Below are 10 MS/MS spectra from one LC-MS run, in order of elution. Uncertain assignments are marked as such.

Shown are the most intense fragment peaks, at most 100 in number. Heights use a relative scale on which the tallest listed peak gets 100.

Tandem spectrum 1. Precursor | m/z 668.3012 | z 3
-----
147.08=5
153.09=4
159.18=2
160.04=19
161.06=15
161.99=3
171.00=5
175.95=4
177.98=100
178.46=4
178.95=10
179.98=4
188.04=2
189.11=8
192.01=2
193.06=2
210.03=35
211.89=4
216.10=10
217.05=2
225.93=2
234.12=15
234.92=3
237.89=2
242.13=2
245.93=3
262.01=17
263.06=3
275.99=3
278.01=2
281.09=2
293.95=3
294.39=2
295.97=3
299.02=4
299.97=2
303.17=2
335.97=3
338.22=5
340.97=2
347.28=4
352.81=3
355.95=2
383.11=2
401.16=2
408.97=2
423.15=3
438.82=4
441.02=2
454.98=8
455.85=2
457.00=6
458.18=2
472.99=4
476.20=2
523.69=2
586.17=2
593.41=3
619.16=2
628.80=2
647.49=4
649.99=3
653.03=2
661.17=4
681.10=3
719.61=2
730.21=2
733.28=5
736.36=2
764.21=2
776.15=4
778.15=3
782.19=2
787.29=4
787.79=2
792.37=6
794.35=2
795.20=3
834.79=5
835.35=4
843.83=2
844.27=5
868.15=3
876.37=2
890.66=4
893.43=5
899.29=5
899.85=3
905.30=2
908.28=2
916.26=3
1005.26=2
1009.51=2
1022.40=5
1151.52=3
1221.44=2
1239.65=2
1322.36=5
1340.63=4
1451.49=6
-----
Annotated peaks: y_1 +K (147.08); y_2 +S (234.12); y_3 +L (347.28); y_4 +E (476.20); y_7 +NSD (792.37); y_8 +T (893.43); y_9 +E (1022.40); y_10 +E (1151.52); y_14 2+ (787.29); b_2 +TS (189.11); y_2-H2O (216.10)
Ranking:
  TSQLTD(-h2o)HSEETNSDELSK, probability 65%
  TSQLT(-h2o)DHSEETNSDELSK, probability 10%
  TSQLTDHS(-h2o)EETNSDELSK, probability 5%
Positional isomers that this scan does not fully resolve.

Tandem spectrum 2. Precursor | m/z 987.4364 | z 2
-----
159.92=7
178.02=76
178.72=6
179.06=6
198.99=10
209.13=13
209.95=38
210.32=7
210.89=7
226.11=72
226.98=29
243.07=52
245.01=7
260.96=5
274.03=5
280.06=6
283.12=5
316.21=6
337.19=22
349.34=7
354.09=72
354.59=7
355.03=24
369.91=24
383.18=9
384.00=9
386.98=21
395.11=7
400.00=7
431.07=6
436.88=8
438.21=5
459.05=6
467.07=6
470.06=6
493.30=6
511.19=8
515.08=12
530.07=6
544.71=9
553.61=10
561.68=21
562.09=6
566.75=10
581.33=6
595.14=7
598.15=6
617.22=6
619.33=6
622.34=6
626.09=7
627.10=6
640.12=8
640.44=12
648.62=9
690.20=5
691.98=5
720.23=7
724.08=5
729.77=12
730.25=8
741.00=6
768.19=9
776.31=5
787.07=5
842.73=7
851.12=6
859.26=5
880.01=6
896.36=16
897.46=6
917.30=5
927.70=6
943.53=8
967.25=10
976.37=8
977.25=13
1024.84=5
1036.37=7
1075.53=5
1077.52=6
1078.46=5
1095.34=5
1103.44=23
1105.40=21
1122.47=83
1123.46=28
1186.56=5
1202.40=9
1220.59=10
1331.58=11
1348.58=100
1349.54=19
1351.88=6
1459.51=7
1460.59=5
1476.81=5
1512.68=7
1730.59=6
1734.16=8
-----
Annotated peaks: y_3 +HVK (383.18); y_4 +Q (511.19); y_5 +E (640.44); y_6 +Q (768.19); y_7 +Q (896.36); y_9 +PE (1122.47); y_9 2+ (561.68); y_11 +PE (1348.58); y_12 +Q(-nh3) (1459.51); y_12 2+ (730.25); b_3 +C(cam)EP (386.98); b_4 +Q (515.08); b_5 +Q(-nh3) (626.09); y_4-H2O (493.30); y_5-H2O (622.34); y_9-NH3 (1105.40); y_11-NH3 (1331.58); a_5 (598.15); y_7 isotope (897.46); y_9 isotope (1123.46); y_11 isotope (1349.54); y_12 isotope (1460.59)
Ranking:
  C(cam)EPQQ(-nh3)PEPEQQEQHVK, probability 60%
  C(cam)EPQ(-nh3)QPEPEQQEQHVK, probability 15%
Positional isomers that this scan does not fully resolve.

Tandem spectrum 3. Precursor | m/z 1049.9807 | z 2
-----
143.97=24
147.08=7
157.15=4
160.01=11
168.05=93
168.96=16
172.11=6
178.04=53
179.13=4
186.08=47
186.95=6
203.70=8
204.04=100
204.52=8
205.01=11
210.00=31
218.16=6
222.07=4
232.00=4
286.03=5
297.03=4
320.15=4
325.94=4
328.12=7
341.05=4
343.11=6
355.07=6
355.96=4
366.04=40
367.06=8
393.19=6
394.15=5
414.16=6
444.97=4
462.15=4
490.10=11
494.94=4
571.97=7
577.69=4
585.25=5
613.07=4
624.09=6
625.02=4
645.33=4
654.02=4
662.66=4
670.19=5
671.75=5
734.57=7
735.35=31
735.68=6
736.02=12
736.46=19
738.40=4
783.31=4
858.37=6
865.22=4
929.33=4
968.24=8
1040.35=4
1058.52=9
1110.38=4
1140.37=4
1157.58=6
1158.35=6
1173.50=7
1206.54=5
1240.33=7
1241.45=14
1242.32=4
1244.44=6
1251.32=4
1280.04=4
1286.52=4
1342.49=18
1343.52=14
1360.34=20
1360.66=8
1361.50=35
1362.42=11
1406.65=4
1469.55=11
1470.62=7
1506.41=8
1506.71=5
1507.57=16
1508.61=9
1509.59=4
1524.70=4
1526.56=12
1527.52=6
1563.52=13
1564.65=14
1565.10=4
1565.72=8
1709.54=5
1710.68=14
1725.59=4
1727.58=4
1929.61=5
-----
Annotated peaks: y_1 +K (147.08); y_2 +A (218.16); y_7 (585.25); y_10 +ESG (858.37); y_12 +AE (1058.52); y_13 +D (1173.50); y_14 +A (1244.44); y_17 +PGA (1469.55); y_17 2+ (735.35); y_18 +G (1526.56); b_2 +GV (157.15); b_3 +E (286.03); b_14 (1241.45); y_4-NH3 (343.11); y_5-NH3 (414.16); y_12-H2O (1040.35); a_15 (1342.49); b_14 isotope (1242.32); y_17 isotope (1470.62); y_18 isotope (1527.52)
Ranking:
  GVEASEGPGAADAEESGGPAAAAK, probability 75%

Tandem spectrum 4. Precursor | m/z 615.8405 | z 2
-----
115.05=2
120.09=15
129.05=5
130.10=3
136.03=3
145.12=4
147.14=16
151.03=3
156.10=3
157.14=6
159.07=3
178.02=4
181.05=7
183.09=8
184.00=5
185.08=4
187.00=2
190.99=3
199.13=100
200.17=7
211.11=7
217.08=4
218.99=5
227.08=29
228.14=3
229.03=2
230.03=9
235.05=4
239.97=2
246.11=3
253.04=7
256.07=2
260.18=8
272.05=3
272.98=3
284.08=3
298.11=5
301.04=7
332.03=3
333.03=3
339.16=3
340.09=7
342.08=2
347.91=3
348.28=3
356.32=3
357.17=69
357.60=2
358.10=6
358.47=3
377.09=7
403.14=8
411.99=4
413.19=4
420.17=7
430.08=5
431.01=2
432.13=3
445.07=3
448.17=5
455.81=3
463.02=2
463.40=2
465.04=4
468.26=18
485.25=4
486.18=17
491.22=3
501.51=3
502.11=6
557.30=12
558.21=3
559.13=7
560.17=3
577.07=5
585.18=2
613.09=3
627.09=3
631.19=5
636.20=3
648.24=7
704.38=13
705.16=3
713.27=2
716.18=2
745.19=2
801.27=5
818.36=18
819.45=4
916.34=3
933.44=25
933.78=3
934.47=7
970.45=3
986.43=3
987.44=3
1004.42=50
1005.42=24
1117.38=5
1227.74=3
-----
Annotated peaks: y_1 +K (147.14); y_2 +L (260.18); y_3 +P (357.17); y_4 +E (486.18); y_5 +A (557.30); y_6 +F (704.38); y_7 +N (818.36); y_8 +N(deam) (933.44); y_9 +A (1004.42); b_2 +LI (227.08); b_3 +A (298.11); b_4 +N(deam) (413.19); y_1-H2O (129.05); y_3-H2O (339.16); y_4-H2O (468.26); y_9-H2O (986.43); a_2 (199.13); imm F (120.09); y_5 isotope (558.21); y_7 isotope (819.45); y_9 isotope (1005.42)
Ranking:
  LIAN(deam)NFAEPLK, probability 90%
  LIANN(deam)FAEPLK, probability 10%
Positional isomers that this scan does not fully resolve.
PTMs: deamidation on N4
Monoisotopic mass: 1229.6656 Da
Precursor mass error: +0.7 ppm
Bonds covered: 9 of 10

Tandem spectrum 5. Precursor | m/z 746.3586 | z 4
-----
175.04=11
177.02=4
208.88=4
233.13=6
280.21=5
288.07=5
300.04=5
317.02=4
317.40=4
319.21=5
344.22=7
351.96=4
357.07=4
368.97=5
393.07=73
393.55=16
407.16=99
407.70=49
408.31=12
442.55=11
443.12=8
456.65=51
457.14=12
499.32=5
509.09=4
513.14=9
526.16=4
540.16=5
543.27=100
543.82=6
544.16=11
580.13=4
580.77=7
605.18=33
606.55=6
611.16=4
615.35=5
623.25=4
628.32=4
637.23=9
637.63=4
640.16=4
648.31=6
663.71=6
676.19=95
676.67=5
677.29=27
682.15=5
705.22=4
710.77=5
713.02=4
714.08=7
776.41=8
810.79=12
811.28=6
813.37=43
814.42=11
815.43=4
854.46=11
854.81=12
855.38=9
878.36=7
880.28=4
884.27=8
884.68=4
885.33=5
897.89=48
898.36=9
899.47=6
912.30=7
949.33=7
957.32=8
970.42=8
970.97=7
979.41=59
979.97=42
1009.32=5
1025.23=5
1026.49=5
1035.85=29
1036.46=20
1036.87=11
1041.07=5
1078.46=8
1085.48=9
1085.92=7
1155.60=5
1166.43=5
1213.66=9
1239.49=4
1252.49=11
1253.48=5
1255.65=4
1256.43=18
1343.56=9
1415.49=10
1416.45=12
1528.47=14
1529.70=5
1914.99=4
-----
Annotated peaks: y_1 +R (175.04); y_3 +AA (317.02); y_5 +PE (543.27); y_11 2+ (637.23); y_12 2+ +F (710.77); y_14 2+ +EA (810.79); y_15 2+ +S (854.81); y_16 2+ +S (897.89); y_17 2+ +Y (979.41); y_18 2+ +L (1035.85); b_4 (605.18); b_5 +A (676.19); b_6 +H (813.37); b_6 2+ (407.16); b_7 +V (912.30); b_7 2+ (456.65); b_8 2+ +L (513.14); y_3-NH3 (300.04); y_5-NH3 (526.16); y_11-H2O (1255.65); y_11-NH3 (1256.43); b_2-NH3 (344.22); a_1 (177.02); a_5 (648.31); y_19 2+ or b_18 2+ (1085.48)
Ranking:
  (cam)-FREDAHVLYSSEAFPTNFRDPEAAR, probability 55%
  FRE(cam)DAHVLYSSEAFPTNFRDPEAAR, probability 10%
  FRED(cam)AHVLYSSEAFPTNFRDPEAAR, probability 5%
Positional isomers that this scan does not fully resolve.

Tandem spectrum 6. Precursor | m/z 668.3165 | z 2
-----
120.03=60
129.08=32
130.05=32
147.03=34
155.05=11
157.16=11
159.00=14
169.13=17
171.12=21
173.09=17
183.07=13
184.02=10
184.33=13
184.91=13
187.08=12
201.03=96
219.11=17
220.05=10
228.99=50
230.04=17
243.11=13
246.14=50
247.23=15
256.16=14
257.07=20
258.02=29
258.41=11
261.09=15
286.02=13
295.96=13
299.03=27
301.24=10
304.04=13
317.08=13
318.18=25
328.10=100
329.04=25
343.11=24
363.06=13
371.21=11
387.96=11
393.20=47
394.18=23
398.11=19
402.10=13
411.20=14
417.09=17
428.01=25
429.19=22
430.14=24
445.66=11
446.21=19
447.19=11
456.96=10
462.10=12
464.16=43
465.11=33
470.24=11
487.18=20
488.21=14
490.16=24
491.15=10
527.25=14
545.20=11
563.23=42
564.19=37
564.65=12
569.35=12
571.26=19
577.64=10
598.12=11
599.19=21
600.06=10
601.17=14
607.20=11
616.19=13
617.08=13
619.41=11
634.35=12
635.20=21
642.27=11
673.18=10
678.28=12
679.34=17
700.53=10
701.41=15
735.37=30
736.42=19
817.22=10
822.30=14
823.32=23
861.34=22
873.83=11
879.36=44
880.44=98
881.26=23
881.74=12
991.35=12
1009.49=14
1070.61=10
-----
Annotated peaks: no ion series assigned
Ranking: no reliable match

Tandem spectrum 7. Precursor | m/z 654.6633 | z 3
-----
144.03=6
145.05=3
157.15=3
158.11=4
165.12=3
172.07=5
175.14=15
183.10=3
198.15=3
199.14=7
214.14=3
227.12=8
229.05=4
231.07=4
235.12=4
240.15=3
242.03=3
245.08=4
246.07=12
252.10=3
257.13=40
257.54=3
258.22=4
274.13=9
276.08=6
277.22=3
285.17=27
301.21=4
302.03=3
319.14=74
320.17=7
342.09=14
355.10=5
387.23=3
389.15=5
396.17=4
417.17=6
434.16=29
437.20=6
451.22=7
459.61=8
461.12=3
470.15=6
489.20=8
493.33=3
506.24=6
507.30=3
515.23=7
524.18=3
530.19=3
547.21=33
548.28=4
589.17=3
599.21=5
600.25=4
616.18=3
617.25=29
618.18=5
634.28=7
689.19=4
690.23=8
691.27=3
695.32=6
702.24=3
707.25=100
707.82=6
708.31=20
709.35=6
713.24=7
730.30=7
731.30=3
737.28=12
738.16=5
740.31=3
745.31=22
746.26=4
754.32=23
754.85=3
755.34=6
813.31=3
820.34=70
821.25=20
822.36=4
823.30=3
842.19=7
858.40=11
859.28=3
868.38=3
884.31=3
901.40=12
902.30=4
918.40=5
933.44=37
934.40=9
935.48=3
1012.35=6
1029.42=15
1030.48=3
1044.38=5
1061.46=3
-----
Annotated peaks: no ion series assigned
Ranking: no peptide assigned

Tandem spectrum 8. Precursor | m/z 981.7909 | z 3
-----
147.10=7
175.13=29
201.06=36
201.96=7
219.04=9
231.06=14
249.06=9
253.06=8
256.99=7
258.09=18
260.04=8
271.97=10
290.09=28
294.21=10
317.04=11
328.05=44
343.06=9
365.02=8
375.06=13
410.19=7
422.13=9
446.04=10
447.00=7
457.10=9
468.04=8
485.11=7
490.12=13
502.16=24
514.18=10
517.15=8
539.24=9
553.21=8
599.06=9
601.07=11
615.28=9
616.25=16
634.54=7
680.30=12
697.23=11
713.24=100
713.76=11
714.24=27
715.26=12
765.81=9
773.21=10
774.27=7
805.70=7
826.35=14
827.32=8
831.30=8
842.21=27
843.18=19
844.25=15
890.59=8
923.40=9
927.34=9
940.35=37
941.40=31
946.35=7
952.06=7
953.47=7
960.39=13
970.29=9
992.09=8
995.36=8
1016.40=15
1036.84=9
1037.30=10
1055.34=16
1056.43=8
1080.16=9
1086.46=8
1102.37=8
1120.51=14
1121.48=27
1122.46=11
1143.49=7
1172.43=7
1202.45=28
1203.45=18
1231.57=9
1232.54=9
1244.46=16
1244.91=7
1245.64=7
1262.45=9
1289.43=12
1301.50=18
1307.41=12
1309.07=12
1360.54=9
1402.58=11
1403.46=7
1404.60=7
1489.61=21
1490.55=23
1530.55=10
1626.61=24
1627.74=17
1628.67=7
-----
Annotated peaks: y_1 +R (175.13); y_2 +D (290.09); y_4 +PD (502.16); y_5 +N (616.25); y_6 +P (713.24); y_7 +L (826.35); y_8 +N (940.35); y_9 +D (1055.34); y_10 +F (1202.45); y_11 +V (1301.50); y_12 +T (1402.58); y_13 +S (1489.61); y_14 +H (1626.61); y_16 2+ +VK (927.34); y_19 2+ +VAF (1086.46); y_20 2+ +D (1143.49); y_24 2+ (1309.07); b_2 +C(pyrocam)L (256.99); b_3 +A (328.05); b_4 +E (457.10); b_5 +G (514.18); b_6 +S (601.07); b_8 +GD (773.21); y_4-NH3 (485.11); y_8-NH3 (923.40); y_17-H2O 2+ (992.09); y_7 isotope (827.32); y_9 isotope (1056.43); y_10 isotope (1203.45); y_12 isotope (1403.46); y_13 isotope (1490.55); y_14 isotope (1627.74)
Ranking:
  C(pyrocam)LAEGSGDVAFVKHSTVFDNLPNPDDR, probability 75%

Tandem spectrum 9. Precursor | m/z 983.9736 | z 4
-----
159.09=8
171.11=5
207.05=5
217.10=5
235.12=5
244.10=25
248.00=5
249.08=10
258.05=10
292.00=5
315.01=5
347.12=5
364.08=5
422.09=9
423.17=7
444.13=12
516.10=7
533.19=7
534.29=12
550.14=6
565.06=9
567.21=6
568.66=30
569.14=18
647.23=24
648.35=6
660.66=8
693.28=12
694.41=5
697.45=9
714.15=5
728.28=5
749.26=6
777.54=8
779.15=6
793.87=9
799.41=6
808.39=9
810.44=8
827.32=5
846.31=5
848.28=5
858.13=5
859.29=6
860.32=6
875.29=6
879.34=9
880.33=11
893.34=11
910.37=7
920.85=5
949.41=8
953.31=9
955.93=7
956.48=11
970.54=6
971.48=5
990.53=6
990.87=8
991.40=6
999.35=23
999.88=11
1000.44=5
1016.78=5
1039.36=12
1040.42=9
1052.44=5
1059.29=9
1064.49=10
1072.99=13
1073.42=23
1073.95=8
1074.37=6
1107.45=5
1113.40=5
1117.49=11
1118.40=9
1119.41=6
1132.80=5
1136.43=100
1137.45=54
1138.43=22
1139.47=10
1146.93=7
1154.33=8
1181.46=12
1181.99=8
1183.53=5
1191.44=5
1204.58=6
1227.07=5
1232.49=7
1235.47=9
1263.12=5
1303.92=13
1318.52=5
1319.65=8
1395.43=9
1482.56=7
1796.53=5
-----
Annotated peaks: y_2 +PK (244.10); y_6 (693.28); y_6 2+ (347.12); y_7 +D (808.39); y_8 +A (879.34); y_9 +C(cam) (1039.36); y_10 +P (1136.43); y_10 2+ (568.66); y_11 +V (1235.47); y_12 +C(cam) (1395.43); y_13 +S (1482.56); b_4 (534.29); b_5 +L (647.23); b_7 +PD (859.29); b_8 +P (956.48); b_17 2+ (955.93); b_18 2+ +S (999.35); b_19 2+ +F (1072.99); b_21 3+ +FS (793.87); b_18-H2O 2+ (990.53); a_2 (249.08); b_19-NH3 2+ or b_19-H2O 2+ (1064.49); b_5 isotope (648.35); y_6 isotope (694.41); y_9 isotope (1040.42); y_10 isotope (1137.45)
Ranking:
  LYKELPDPQESIQRAAASFFSASC(cam)VPC(cam)ADQSSFPK via the M+1 peak, probability 99%
PTMs: carbamidomethylation on C24 and carbamidomethylation on C27
Monoisotopic mass: 3930.8557 Da
Bonds covered: 17 of 34

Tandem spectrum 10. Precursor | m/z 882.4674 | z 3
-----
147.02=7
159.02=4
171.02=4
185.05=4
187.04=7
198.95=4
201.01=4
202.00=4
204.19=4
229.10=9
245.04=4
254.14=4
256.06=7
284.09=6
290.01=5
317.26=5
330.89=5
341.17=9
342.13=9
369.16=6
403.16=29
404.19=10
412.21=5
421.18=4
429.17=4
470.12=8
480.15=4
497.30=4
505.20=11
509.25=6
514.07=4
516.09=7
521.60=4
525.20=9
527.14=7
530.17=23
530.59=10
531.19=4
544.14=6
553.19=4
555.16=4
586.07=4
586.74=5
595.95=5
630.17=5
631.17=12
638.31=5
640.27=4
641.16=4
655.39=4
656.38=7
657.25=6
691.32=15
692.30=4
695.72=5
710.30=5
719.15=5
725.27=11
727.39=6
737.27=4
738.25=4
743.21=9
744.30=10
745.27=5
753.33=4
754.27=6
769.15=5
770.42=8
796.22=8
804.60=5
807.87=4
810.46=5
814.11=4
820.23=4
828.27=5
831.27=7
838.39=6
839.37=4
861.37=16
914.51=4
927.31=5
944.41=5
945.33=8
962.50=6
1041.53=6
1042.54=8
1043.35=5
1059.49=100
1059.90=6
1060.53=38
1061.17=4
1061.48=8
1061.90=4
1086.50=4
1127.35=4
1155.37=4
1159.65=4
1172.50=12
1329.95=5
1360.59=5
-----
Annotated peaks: y_1 +K (147.02); y_2 +G (204.19); y_3 +L (317.26); y_4 +S (404.19); y_5 +T (505.20); y_6 +W (691.32); y_8 +GL (861.37); y_9 +T (962.50); y_10 +P (1059.49); y_13 +TTV (1360.59); b_3 +(carb)-LDM (403.16); b_5 +LD (631.17); b_6 +L (744.30); b_7 +S (831.27); b_8 +N (945.33); b_10 +NL (1172.50); y_2-NH3 (187.04); y_10-NH3 (1042.54); y_10 2+ or b_9 2+ (530.17); y_6 isotope (692.30); b_6 isotope (745.27); y_10-NH3 isotope (1043.35)
Ranking:
  (carb)-LDMLDLSNNLLTTVPTGLWTSLGK, probability 80%

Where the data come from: The protease here was trypsin. Method used for fragmentation: HCD. Low-resolution MS/MS; allow 0.5 m/z on fragment masses.